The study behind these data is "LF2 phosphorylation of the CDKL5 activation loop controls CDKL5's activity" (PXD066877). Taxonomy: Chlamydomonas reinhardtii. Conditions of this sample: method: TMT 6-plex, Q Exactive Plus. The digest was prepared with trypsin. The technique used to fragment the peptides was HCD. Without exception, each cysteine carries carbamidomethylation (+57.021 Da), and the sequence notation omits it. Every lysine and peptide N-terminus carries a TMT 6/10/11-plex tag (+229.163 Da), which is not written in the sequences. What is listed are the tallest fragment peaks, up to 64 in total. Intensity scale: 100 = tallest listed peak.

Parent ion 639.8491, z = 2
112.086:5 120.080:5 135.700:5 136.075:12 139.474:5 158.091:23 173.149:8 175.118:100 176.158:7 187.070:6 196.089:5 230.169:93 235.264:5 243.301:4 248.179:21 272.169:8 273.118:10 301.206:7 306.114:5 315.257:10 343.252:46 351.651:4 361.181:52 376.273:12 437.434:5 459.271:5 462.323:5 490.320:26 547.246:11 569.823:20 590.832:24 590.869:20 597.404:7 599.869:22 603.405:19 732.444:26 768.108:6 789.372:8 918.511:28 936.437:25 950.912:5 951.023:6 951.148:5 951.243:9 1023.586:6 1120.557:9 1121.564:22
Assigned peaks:
- y1 +R, 175.118
- y3 +AD, 361.181
- y5 +AD, 547.246
- y7 +IE, 789.372
- y8 +F, 936.437
- b1 +L, 343.252
- b2 +F, 490.320
- b3 +I, 603.405
- b4 +E, 732.444
- b6 +AD, 918.511
- y1-NH3, 158.091
- y2-NH3, 273.118
- a1, 315.257
- a2, 462.323
- int AD, 187.070
- Imm-R-NH3, 112.086
- Imm-F, 120.080
- whole tag, 230.169
Leading candidate: LFIEADADR (prob. 99%)
Modifications: only the fixed ones | Elemental formula: C54[13C]4H92N13[15N]O18 | Calculated monoisotopic mass: 1277.6819 Da | Precursor mass error: +1.4 ppm | Matched intensity: 64% | Backbone bonds with an ion: 6 of 8 | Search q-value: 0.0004 | Neutral mass: 1277.684 Da | Order taken from the database: A5-D6, A7-D8